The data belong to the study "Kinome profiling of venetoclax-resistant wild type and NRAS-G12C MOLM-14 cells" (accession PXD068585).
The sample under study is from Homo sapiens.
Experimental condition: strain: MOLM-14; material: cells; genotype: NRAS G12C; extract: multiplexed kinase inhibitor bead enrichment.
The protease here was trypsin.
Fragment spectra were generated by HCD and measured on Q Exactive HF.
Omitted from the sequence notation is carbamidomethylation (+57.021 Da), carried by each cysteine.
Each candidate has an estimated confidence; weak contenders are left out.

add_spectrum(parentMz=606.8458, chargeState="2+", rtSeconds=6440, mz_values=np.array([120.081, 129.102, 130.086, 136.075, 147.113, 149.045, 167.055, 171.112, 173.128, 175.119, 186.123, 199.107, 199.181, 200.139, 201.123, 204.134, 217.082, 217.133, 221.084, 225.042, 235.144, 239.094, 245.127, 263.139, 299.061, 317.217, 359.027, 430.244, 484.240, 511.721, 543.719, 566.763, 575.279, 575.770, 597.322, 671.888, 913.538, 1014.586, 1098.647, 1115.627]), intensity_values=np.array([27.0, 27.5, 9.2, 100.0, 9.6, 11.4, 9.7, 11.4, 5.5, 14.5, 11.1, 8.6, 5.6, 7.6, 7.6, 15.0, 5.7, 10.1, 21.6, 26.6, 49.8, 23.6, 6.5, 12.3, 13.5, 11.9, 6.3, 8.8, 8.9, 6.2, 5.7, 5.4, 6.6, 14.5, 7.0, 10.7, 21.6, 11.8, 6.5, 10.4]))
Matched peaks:
175.119: y1 +R
1014.586: y8
1115.627: y9 +T
199.107: b2 +PT
171.112: a2
Possible sequences:
1) PTEEIEILLR 0.60
Precursor neutral mass: 1211.677 Da